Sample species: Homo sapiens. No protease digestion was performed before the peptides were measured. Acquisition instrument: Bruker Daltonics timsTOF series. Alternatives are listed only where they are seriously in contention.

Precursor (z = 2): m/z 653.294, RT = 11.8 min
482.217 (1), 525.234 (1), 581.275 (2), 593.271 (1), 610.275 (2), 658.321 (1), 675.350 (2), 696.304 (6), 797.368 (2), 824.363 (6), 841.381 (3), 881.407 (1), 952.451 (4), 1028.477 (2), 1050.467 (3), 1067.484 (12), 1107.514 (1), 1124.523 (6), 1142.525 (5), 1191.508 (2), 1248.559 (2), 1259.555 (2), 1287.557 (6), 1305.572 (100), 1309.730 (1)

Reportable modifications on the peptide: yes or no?
Modifications to report: none.

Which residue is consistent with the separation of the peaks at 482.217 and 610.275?
A difference of 128.058 is observed; it matches glutamine (Q), residue mass 128.059.

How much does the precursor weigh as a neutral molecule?
1304.573 Da [(m/z − 1.00728) × 2].

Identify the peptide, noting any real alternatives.
GGYFRDQKDGY (prob. 0.99)

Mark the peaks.
ion	m/z
y4	482.217
b9-18^2	525.234
b5	581.275
y5-17	593.271
y5	610.275
b6	696.304
b7	824.363
y7	881.407
b8	952.451
y8	1028.477
b9-17	1050.467
b9	1067.484
b10	1124.523
y9	1191.508
y10	1248.559
prec	1305.572

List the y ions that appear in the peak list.
y4, y5, y7, y8, y9 and y10.

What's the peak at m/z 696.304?
Peak at m/z 696.304, assigned b6: the first 6 residues (GGYFRD), charge 1+.